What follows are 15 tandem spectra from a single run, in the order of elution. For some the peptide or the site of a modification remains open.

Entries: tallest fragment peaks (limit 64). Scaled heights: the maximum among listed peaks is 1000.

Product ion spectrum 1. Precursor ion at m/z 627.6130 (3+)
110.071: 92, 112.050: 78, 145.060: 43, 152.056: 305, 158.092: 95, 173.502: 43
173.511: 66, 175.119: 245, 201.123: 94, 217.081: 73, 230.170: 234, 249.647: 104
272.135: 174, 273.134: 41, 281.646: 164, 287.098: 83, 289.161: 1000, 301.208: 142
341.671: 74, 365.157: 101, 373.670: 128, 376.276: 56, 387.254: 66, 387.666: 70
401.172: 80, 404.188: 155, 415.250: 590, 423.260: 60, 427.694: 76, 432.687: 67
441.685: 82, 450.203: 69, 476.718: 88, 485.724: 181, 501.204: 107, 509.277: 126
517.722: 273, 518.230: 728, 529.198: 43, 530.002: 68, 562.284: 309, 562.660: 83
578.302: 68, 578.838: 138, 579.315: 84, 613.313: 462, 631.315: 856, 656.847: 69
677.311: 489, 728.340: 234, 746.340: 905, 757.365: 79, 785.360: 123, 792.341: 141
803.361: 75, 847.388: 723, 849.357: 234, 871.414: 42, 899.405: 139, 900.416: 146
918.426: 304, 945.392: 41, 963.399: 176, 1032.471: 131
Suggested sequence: [TMT6plex]-ANM[Oxidation]DN[Deamidated]GNATDINDNR
Probability correct: 99%
Modifications: a TMT 6/10/11-plex tag on the N-terminus, oxidation on M3 and deamidation on N5
Measured neutral mass: 1879.817 Da
Residues whose order the peaks leave open: none
Peaks accounted for: {"y2": 289.161, "y6": 746.340, "y5": 631.315, "y4": 518.230, "y7": 847.388, "b2": 415.250, "b4": 677.311, "b4-64": 613.313, "b3": 562.284, "y8": 918.426, "y1": 175.119, "b5-64": 728.340, "cleaved tag": 230.170, "b6": 849.357, "b7": 963.399, "y2-17": 272.135, "y3": 404.188, "y8-18": 900.416, "b1": 301.208, "b5": 792.341, "b7-64": 899.405, "y9": 1032.471, "y6(2+)": 373.670, "b6-64": 785.360, "y4-17": 501.204, "y6-17(2+)": 365.157, "y1-17": 158.092, "N[Deamidated]GN internal": 287.098, "TD internal": 217.081, "a2": 387.254, "b7-18": 945.392}

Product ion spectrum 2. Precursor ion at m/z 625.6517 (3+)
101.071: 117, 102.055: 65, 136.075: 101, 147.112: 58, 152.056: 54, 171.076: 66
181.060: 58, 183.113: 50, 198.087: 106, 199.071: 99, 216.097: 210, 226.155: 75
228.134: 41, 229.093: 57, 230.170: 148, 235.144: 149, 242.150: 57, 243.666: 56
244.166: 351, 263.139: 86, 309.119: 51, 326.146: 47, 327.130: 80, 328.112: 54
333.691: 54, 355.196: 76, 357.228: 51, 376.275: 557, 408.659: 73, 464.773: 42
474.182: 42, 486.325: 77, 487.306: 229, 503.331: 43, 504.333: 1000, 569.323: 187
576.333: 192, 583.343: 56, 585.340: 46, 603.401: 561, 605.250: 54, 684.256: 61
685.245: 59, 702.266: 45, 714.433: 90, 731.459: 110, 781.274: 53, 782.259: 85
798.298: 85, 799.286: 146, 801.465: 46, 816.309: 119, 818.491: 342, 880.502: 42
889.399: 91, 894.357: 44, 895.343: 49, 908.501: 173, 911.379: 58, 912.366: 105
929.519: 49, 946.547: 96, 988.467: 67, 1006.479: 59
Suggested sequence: QSEENNNLQSQVQK[TMT6plex]
Probability correct: 99%
Modifications: a TMT 6/10/11-plex tag on K14
Measured neutral mass: 1873.933 Da
Residues whose order the peaks leave open: Q1-S2
Peaks accounted for: {"y2": 504.333, "y3": 603.401, "y1": 376.275, "y5": 818.491, "y2-17": 487.306, "b2": 216.097, "cleaved tag": 230.170, "b7-17": 799.286, "b7": 816.309, "a1": 101.071, "y4": 731.459, "b2-18": 198.087, "b8-17": 912.366, "b2-17": 199.071, "y6": 946.547, "y4-17": 714.433, "b7-18": 798.298, "b3-18": 327.130, "y2-18": 486.325, "immonium E": 102.055, "b6-18": 684.256, "b6-17": 685.245, "b8-18": 911.379, "NN internal": 229.093, "LQ internal": 242.150, "b3-17": 328.112, "y6-17": 929.519, "y5-17": 801.465, "b6": 702.266, "b4": 474.182, "y6-18(2+)": 464.773, "NL internal": 228.134}

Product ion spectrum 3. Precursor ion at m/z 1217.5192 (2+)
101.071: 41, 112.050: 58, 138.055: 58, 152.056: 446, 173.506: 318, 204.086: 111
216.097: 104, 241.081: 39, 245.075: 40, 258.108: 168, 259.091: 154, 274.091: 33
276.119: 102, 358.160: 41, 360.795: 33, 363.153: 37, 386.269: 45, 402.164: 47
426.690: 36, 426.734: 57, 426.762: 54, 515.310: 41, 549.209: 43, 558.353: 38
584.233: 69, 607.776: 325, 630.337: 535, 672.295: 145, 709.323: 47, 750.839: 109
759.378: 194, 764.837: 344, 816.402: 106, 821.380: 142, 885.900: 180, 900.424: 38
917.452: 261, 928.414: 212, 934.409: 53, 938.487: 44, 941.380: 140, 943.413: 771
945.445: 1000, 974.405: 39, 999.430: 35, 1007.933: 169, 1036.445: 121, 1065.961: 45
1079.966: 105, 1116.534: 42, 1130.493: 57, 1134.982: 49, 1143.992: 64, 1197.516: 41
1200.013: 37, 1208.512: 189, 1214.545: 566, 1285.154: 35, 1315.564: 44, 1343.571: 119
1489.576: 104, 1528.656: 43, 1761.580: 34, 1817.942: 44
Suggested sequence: [TMT6plex]-REDEGEPGDEGQLEDEGSQE
Probability correct: 99%
Modifications: a TMT 6/10/11-plex tag on the N-terminus
Measured neutral mass: 2433.024 Da
Residues whose order the peaks leave open: P7-D9, G11-Q12
Peaks accounted for: {"b6": 945.445, "b15(2+)": 943.413, "b9": 1214.545, "b3": 630.337, "b12(2+)": 764.837, "a6": 917.452, "b6-17": 928.414, "b4": 759.378, "parent-18(2+)": 1208.512, "b14(2+)": 885.900, "b16(2+)": 1007.933, "y2-18": 258.108, "y2-17": 259.091, "b10(2+)": 672.295, "b13(2+)": 821.380, "b17(2+)": 1036.445, "b10": 1343.571, "b5": 816.402, "b18(2+)": 1079.966, "SQ internal": 216.097, "y14": 1489.576, "y2": 276.119, "PGDEGQ internal": 584.233, "b19(2+)": 1143.992, "b15-18(2+)": 934.409, "b19-18(2+)": 1134.982, "y4-18": 402.164, "b1": 386.269, "y5": 549.209, "b12": 1528.656, "b2": 515.310, "b9-17": 1197.516, "immonium Q": 101.071, "LED internal": 358.160, "ED internal": 245.075, "y3": 363.153, "b16-17(2+)": 999.430}

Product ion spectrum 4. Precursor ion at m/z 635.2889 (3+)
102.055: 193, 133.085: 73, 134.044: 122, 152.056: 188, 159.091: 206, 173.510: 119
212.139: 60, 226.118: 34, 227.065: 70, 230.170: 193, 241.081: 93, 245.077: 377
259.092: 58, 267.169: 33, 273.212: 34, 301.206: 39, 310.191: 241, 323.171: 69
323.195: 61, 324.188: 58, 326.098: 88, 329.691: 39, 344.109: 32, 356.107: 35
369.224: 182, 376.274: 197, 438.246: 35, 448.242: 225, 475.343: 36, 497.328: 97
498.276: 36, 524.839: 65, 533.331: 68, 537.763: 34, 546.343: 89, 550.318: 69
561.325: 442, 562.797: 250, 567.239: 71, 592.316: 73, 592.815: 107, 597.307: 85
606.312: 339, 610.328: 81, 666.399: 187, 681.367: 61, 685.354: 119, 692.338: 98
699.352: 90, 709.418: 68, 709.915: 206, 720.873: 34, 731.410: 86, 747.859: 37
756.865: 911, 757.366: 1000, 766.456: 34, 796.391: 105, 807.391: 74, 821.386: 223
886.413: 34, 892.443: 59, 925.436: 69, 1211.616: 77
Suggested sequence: [TMT6plex]-APRPQSEESWDEED
Probability correct: 99%
Modifications: a TMT 6/10/11-plex tag on the N-terminus
Measured neutral mass: 1902.845 Da
Residues whose order the peaks leave open: P2-E7
Peaks accounted for: {"b11(2+) iso1": 757.366, "b11(2+)": 756.865, "y2-18": 245.077, "b9(2+)": 606.312, "b8(2+)": 562.797, "b12(2+)": 821.386, "immonium W": 159.091, "cleaved tag": 230.170, "immonium E": 102.055, "y1": 134.044, "b10(2+)": 699.352, "b9-18(2+)": 597.307, "b9": 1211.616, "b1": 301.206, "b11-18(2+)": 747.859, "b7(2+)": 498.276, "a1": 273.212}

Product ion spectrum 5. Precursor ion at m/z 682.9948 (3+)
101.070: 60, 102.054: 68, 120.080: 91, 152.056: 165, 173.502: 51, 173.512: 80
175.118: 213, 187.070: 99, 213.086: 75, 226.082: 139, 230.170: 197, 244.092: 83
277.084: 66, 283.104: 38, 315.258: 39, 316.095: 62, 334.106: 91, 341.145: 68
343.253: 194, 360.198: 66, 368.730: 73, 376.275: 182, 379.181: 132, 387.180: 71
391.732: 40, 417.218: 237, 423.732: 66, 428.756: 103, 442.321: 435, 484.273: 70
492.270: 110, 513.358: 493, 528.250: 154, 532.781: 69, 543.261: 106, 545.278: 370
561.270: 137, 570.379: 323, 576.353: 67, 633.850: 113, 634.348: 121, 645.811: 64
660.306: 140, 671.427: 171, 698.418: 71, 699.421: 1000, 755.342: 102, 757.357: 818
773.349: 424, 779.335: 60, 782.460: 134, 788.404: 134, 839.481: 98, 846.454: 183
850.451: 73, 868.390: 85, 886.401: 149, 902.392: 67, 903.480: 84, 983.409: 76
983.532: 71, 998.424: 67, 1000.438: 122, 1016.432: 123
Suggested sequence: [TMT6plex]-LVAGEM[Oxidation]GQNEP[Oxidation]DQGGQR
Probability correct: 45%
Measured neutral mass: 2045.963 Da
Peaks accounted for: {"b5": 699.421, "b3": 513.358, "b2": 442.321, "y7": 773.349, "y5": 545.278, "b4": 570.379, "y4": 417.218, "y1": 175.118, "cleaved tag": 230.170, "b1": 343.253, "b6": 846.454, "a5": 671.427, "y5-17": 528.250, "y6": 660.306, "NE-18 internal": 226.082, "b6-64": 782.460, "y9": 1016.432, "y7-18": 755.342, "GE internal": 187.070, "b7-64": 839.481, "GEM[Oxidation] internal": 334.106, "b7": 903.480, "NE internal": 244.092, "y7(2+)": 387.180, "immonium E": 102.054, "y8": 902.392, "y9-18": 998.424, "EM[Oxidation] internal": 277.084, "y3": 360.198, "GEM[Oxidation]-18 internal": 316.095, "immonium Q": 101.070, "a1": 315.258}

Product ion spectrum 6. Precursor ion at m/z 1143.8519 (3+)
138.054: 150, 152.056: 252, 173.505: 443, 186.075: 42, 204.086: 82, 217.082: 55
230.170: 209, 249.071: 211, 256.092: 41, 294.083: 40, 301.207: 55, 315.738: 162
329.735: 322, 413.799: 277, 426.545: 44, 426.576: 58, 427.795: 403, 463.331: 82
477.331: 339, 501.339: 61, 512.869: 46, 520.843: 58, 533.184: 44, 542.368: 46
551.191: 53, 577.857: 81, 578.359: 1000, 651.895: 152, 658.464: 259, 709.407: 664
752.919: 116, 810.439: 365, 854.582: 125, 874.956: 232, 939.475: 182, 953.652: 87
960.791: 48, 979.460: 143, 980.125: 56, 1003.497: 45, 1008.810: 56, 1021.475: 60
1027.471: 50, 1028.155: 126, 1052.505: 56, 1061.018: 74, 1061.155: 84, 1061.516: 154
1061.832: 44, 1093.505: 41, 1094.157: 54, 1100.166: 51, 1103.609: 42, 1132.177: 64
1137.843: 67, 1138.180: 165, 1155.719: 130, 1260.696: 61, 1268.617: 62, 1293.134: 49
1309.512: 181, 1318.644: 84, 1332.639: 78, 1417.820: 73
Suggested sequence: [TMT6plex]-AK[TMT6plex]PVVSDFDSDEEQDEREQSEGSGTDD
Probability correct: 99%
Modifications: a TMT 6/10/11-plex tag on the N-terminus and a TMT 6/10/11-plex tag on K2
Measured neutral mass: 3428.534 Da
Residues whose order the peaks leave open: P3-V4, E16-E21, G22-T25
Peaks accounted for: {"b7(2+)": 578.359, "b9(2+)": 709.407, "b4(2+)": 427.795, "b11(2+)": 810.439, "b5(2+)": 477.331, "b2(2+)": 329.735, "b2": 658.464, "b12(2+)": 874.956, "y2": 249.071, "cleaved tag": 230.170, "b13(2+)": 939.475, "y12": 1309.512, "parent-17(3+)": 1138.180, "b15(2+) iso1": 1061.516, "b8(2+)": 651.895, "b7": 1155.719, "b4": 854.582, "b10(2+)": 752.919, "b5": 953.652, "b15(2+)": 1061.018, "b9": 1417.820, "parent-18(3+)": 1137.843, "b6(2+)": 520.843, "b15-17(2+)": 1052.505, "SE internal": 217.082, "b1": 301.207, "y6": 551.191, "b14(2+)": 1003.497, "y6-18": 533.184}

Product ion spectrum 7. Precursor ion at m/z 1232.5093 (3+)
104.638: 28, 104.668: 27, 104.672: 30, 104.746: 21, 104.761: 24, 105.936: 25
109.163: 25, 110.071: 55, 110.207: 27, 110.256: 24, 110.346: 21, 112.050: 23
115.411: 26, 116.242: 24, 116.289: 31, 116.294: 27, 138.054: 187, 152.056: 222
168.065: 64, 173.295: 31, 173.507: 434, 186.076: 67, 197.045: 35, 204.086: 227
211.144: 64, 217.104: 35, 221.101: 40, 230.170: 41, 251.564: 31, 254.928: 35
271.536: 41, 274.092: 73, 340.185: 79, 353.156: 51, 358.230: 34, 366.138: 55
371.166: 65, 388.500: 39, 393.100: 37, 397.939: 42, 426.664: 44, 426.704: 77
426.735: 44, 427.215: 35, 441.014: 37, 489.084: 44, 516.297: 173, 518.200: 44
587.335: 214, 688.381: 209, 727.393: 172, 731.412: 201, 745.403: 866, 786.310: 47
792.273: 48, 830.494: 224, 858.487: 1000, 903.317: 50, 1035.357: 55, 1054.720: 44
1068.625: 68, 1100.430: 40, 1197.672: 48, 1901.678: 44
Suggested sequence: [TMT6plex]-GASAATGIPLESDEDSNDNDNDIENENC[Carbamidomethyl]M[Oxidation]HTN with an M+1 precursor
Probability correct: 75%
Next best: [TMT6plex]-GASAATGIPLESDEDSN[Deamidated]DNDNDIENENC[Carbamidomethyl]M[Oxidation]HTN, probability 5%
Measured neutral mass: 3694.506 Da (M+1 peak)
Peaks accounted for under the best match: {"b8": 858.487, "b7": 745.403, "a8": 830.494, "b5": 587.335, "b6": 688.381, "b4": 516.297, "b7-18": 727.393, "PLE internal": 340.185, "b10": 1068.625, "y3": 371.166, "IP internal": 211.144, "immonium H": 110.071, "y8": 1035.357, "y3-18": 353.156, "y7-18": 903.317, "b11": 1197.672, "y6": 792.273, "y4": 518.200, "cleaved tag": 230.170, "PLES internal": 427.215, "b2": 358.230}

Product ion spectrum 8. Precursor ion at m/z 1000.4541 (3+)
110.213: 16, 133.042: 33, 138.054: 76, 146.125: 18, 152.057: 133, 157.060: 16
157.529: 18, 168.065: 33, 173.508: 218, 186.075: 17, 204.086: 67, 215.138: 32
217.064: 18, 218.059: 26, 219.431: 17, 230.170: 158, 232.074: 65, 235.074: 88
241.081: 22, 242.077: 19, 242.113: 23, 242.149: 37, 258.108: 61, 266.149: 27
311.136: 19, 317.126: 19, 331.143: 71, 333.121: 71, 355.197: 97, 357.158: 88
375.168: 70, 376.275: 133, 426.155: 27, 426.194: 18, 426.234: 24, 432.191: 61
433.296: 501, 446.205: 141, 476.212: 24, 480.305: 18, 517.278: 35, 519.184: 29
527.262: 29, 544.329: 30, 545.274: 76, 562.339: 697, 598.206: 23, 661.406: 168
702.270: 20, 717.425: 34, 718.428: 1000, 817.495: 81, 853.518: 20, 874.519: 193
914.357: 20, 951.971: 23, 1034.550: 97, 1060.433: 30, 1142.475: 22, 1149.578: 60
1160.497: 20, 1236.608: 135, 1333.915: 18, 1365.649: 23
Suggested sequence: LTC[Carbamidomethyl]AVGDGGNDVSM[Oxidation]IQESDC[Carbamidomethyl]GVGVEGK[TMT6plex]
Probability correct: 99%
Modifications: carbamidomethylation on C3, oxidation on M14, carbamidomethylation on C20 and a TMT 6/10/11-plex tag on K27
Measured neutral mass: 2998.340 Da
Residues whose order the peaks leave open: L1-T2, G6-D11, V12-Q16
Peaks accounted for: {"y5": 718.428, "y3": 562.339, "y2": 433.296, "y7": 874.519, "y4": 661.406, "cleaved tag": 230.170, "b4": 446.205, "y10": 1236.608, "y1": 376.275, "y8": 1034.550, "b3-18": 357.158, "SM[Oxidation] internal": 235.074, "y6": 817.495, "b5": 545.274, "TC[Carbamidomethyl]A internal": 333.121, "C[Carbamidomethyl]AV internal": 331.143, "b3": 375.168, "C[Carbamidomethyl]A internal": 232.074, "TC[Carbamidomethyl]AV internal": 432.191, "QE internal": 258.108, "y9": 1149.578, "IQ internal": 242.149, "a5": 517.278, "immonium C(cam)": 133.042, "b2": 215.138, "b11": 1060.433, "y3-18": 544.329, "b5-18": 527.262, "C[Carbamidomethyl]G internal": 218.059, "y11": 1365.649, "b12-17": 1142.475, "C[Carbamidomethyl]GV internal": 317.126, "SM[Oxidation]-18 internal": 217.064}

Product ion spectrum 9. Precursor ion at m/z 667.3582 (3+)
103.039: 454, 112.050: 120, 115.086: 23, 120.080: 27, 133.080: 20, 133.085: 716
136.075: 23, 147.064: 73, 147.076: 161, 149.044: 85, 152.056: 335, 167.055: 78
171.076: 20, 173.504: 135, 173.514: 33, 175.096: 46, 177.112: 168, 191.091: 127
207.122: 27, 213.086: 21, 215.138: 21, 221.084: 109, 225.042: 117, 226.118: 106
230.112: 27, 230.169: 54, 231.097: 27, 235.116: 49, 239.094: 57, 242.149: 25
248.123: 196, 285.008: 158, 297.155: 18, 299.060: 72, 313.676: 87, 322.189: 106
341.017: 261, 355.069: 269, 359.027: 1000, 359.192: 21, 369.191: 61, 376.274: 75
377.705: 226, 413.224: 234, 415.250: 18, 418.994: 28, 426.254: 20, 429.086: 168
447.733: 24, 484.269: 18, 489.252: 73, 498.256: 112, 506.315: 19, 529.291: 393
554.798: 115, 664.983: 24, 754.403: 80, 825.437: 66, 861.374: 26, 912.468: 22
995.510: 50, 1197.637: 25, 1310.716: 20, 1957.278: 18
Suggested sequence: [TMT6plex]-GAGNPQASTLALQSNITQ
Probability correct: 90%
Modifications: a TMT 6/10/11-plex tag on the N-terminus
Measured neutral mass: 1999.053 Da
Residues whose order the peaks leave open: G1-G3, P5-Q6, T9-A11, Q13-I16
Peaks accounted for: {"b4": 529.291, "y2": 248.123, "y1": 147.076, "b6": 754.403, "b7": 825.437, "cleaved tag": 230.169, "b9-18": 995.510, "y2-17": 231.097, "y2-18": 230.112, "b11": 1197.637, "b8": 912.468, "b12": 1310.716, "b3": 415.250}

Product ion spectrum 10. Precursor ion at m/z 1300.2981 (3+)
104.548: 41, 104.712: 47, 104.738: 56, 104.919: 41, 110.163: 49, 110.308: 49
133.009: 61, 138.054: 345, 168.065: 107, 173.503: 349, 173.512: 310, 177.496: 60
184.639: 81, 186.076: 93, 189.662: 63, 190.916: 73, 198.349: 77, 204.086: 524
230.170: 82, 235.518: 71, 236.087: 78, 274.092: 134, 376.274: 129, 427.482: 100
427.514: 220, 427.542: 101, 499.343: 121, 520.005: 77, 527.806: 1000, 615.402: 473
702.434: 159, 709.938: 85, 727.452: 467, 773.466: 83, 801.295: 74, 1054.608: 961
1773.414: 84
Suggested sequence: [TMT6plex]-VGIVEPSSATSGDSDDAAPSGSGTLSST[Phospho]PPSASPAAK[TMT6plex] with an M+2 precursor
Probability correct: 10%
Next best: [TMT6plex]-VGIVEPSSATSGDSDDAAPSGSGTLS[Phospho]STPPSASPAAK[TMT6plex] with an M+2 precursor, probability 10%; [TMT6plex]-VGIVEPSSATSGDSDDAAPSGSGTLSS[Phospho]TPPSASPAAK[TMT6plex] with an M+2 precursor, probability 5%; [TMT6plex]-VGIVEPSS[Phospho]ATSGDSDDAAPSGSGTLSSTPPSASPAAK[TMT6plex] with an M+2 precursor, probability 5%
Measured neutral mass: 3897.872 Da (M+2 peak)
Peaks accounted for under the best match: {"y9(2+)": 527.806, "y9": 1054.608, "y4": 615.402, "b5": 727.452, "y5": 702.434, "y1": 376.274, "b3": 499.343, "y6": 773.466, "cleaved tag": 230.170}

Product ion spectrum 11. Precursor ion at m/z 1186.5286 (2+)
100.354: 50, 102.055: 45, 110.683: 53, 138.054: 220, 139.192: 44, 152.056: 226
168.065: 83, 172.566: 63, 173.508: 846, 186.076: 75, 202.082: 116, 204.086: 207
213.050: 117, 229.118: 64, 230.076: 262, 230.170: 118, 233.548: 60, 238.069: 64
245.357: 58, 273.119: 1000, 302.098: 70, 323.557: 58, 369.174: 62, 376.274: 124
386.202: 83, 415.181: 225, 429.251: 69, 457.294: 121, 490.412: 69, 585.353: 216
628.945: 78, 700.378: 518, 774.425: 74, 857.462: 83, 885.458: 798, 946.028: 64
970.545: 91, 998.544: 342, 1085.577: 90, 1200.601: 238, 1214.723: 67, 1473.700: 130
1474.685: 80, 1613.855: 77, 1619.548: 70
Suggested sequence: [TMT6plex]-NLQDGQISDTGDLGEDIAS[Phospho]N with an M+1 precursor
Probability correct: 99%
Modifications: a TMT 6/10/11-plex tag on the N-terminus and phosphorylation on S19
Measured neutral mass: 2371.043 Da (M+1 peak)
Residues whose order the peaks leave open: N1-L2, G5-Q6, T10-D12, L13-N20
Peaks accounted for: {"y3-98": 273.119, "b6": 885.458, "b4": 700.378, "b7": 998.544, "b9": 1200.601, "DLGE internal": 415.181, "b3": 585.353, "b12": 1473.700, "b2": 457.294, "cleaved tag": 230.170, "y2-98": 202.082, "a7": 970.545, "b8": 1085.577, "a6": 857.462, "y4-98": 386.202, "GED internal": 302.098, "DL internal": 229.118, "immonium E": 102.055}

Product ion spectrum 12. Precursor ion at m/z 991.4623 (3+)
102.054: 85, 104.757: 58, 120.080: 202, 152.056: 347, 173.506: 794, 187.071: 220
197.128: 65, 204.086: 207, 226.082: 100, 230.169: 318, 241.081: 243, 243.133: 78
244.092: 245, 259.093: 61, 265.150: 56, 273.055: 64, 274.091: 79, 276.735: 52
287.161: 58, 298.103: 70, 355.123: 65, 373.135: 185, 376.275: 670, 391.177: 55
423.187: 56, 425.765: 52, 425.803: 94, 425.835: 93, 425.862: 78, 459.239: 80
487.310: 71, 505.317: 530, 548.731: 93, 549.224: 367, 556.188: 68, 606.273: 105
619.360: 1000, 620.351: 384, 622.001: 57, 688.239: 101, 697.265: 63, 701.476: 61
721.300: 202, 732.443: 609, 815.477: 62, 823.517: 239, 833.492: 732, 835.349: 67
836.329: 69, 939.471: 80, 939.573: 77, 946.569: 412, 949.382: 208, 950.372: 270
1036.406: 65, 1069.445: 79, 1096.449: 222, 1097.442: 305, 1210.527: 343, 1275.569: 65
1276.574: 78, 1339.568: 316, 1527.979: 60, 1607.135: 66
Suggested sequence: [TMT6plex]-DNM[Oxidation]N[Deamidated]DNFLEGEEENELTLNEK[TMT6plex]
Probability correct: 98%
Modifications: a TMT 6/10/11-plex tag on the N-terminus, oxidation on M3, deamidation on N4 and a TMT 6/10/11-plex tag on K21
Measured neutral mass: 2971.365 Da
Residues whose order the peaks leave open: D1-N2, G10-E15
Peaks accounted for: {"y3": 619.360, "y5": 833.492, "y1": 376.275, "y4": 732.443, "y2": 505.317, "y6": 946.569, "b8": 1210.527, "cleaved tag": 230.169, "b9": 1339.568, "b7": 1097.442, "b6": 950.372, "EN internal": 244.092, "EE-18 internal": 241.081, "EG internal": 187.071, "immonium F": 120.080, "b4": 721.300, "EEN internal": 373.135, "b3": 606.273, "EN-18 internal": 226.082, "immonium E": 102.054, "b2": 459.239, "a7": 1069.445, "b9-64 iso1": 1276.574, "LE internal": 243.133, "y2-18": 487.310, "b5": 836.329, "EEN-18 internal": 355.123, "b9-64": 1275.569, "y5-18": 815.477, "EE internal": 259.093}

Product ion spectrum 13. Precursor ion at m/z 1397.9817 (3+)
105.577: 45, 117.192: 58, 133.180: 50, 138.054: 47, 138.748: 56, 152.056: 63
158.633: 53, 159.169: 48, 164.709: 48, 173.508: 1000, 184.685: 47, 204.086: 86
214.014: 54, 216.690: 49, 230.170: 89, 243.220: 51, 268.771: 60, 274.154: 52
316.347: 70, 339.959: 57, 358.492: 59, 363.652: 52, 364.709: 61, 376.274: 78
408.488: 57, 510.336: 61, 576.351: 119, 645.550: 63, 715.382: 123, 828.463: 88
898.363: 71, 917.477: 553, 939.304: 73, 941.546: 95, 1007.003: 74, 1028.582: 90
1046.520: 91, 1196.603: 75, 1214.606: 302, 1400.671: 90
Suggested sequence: [TMT6plex]-QLEDILSTYC[Carbamidomethyl]VDNNQGGPGEDGAQGEPAEPEDAEK[TMT6plex] with an M+1 precursor
Probability correct: 85%
Modifications: a TMT 6/10/11-plex tag on the N-terminus, carbamidomethylation on C10 and a TMT 6/10/11-plex tag on K35
Measured neutral mass: 4190.923 Da (M+1 peak)
Residues whose order the peaks leave open: Q1-D4, T8-Q24, G25-E26, P27-A28, P30-D32, A33-E34
Peaks accounted for: {"y6": 917.477, "y9": 1214.606, "b4": 715.382, "y3": 576.351, "b6": 941.546, "y7": 1046.520, "b7": 1028.582, "y11": 1400.671, "cleaved tag": 230.170, "b5": 828.463, "y1": 376.274, "y9-18": 1196.603}

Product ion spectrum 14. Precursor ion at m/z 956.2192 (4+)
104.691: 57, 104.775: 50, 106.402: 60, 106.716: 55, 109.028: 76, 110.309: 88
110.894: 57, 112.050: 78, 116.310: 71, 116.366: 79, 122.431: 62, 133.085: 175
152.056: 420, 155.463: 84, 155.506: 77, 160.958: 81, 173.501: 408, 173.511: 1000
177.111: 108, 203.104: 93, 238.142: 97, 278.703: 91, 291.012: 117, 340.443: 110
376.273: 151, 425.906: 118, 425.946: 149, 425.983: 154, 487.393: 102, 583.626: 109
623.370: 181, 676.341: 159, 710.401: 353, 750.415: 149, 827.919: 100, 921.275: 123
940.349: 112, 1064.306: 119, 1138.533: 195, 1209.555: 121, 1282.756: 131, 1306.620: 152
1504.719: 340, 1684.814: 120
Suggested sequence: [TMT6plex]-GPPAASPAM[Oxidation]S[Phospho]PTTPVVTGATSLPTPAPYAMPEFQR with an M+1 precursor
Probability correct: 35%
Next best: [TMT6plex]-GPPAASPAM[Oxidation]SPTT[Phospho]PVVTGATSLPTPAPYAMPEFQR with an M+1 precursor, probability 10%; [TMT6plex]-GPPAASPAM[Oxidation]SPTTPVVTGATS[Phospho]LPTPAPYAMPEFQR with an M+1 precursor, probability 5%
Measured neutral mass: 3820.848 Da (M+1 peak)
Peaks accounted for under the best match: {"b6": 710.401, "y13": 1504.719, "y9": 1138.533, "b5": 623.370, "y5": 676.341, "y11": 1306.620}

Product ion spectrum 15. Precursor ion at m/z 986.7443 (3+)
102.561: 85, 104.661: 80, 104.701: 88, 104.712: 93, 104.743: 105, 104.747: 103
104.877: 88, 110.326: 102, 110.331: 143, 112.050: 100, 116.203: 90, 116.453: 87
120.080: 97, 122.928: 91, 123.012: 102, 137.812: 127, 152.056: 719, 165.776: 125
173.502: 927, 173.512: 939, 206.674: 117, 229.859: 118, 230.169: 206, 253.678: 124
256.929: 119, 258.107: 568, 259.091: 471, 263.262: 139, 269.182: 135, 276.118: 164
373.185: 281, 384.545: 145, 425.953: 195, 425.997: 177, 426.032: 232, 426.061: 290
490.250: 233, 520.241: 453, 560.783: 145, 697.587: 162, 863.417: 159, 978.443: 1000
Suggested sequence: [TMT6plex]-EMLMEDVGSEEEQEEEDEAPFQE
Probability correct: 60%
Measured neutral mass: 2957.211 Da
Peaks accounted for: {"b6": 978.443, "y2-18": 258.107, "y2-17": 259.091, "y4": 520.241, "PFQ internal": 373.185, "b2": 490.250, "cleaved tag": 230.169, "y2": 276.118, "b5": 863.417, "immonium F": 120.080}

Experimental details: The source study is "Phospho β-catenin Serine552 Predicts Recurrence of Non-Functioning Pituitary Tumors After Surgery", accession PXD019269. The sample analysed here came from Homo sapiens. Sample details: material: pituitary tumour tissue; clinical group: non-functioning pituitary tumour; extract: TiO2 phosphopeptide enrichment; tmt channels: non-invasive/non-recurrent (126), invasive (127, 129), recurrent (130); fraction: bRPLC fraction 3. Proteolytic enzyme: trypsin. Recorded with HCD fragmentation (instrument: LTQ Orbitrap).